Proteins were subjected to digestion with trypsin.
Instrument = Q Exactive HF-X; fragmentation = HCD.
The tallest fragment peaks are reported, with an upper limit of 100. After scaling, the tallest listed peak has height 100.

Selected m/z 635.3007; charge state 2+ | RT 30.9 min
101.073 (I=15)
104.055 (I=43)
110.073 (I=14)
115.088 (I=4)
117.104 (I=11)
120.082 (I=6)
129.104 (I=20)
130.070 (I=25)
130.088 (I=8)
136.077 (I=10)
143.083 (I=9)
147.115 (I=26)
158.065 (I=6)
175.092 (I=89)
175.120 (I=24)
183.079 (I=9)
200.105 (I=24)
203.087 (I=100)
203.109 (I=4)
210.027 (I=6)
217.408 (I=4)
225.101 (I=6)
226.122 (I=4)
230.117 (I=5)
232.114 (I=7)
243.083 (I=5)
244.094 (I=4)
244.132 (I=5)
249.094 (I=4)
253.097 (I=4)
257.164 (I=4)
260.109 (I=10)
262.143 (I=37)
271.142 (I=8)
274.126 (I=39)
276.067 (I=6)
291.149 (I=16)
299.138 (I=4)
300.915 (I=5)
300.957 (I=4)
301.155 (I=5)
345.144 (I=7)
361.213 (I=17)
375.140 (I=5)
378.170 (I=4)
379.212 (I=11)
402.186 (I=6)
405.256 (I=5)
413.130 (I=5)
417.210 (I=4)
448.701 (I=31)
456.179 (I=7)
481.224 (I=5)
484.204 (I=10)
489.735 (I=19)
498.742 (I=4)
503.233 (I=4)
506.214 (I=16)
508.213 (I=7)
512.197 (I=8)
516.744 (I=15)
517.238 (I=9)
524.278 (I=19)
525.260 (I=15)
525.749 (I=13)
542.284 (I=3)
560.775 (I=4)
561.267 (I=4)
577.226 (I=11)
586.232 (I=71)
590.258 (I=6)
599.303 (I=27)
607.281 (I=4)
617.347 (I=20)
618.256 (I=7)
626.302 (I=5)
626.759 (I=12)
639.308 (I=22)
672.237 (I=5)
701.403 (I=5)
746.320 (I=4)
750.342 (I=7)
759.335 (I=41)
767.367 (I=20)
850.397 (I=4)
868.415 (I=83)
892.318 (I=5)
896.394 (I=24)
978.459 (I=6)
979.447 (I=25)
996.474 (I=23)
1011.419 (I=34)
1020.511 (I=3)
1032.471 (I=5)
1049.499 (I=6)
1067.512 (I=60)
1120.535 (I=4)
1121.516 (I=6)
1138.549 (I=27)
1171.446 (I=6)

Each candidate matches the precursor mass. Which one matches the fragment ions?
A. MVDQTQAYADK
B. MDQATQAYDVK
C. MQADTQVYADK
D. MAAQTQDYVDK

The answer is D, MAAQTQDYVDK. Number of matched b and y ions: 3 for A, 6 for B, 4 for C and 16 for D.

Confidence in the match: 99%
Fragment annotation: y1 147.12, y2 262.14, y3 361.21, y4 524.28, y5 639.31, y6 767.37, y7 868.42, y8 996.47, y8^2+ 498.74, y9 1067.51, y10 1138.55, b2 203.09, b3 274.13, b4 402.19, b5 503.23, b7 746.32, y1-H2O 129.10, y1-NH3 130.09, y2-H2O 244.13, y6-NH3 750.34, y7-H2O 850.40, y8-H2O 978.46, y8-NH3 979.45, y8-H2O^2+ 489.74, y9-H2O 1049.50, y9-H2O^2+ 525.26, y9-NH3^2+ 525.75, y10-H2O 1120.54, y10-NH3 1121.52, y10-H2O^2+ 560.78, y10-NH3^2+ 561.27, a2 175.09, internal AA-CO 115.09, internal AA 143.08, internal AQ 200.11, internal QT 230.12, internal QD 244.09, internal AAQ 271.14, internal AQT 301.16, internal TQD 345.14, internal DYV 378.17, internal TQDY 508.21, imm(Q) 101.07, imm(M) 104.06, imm(Y) 136.08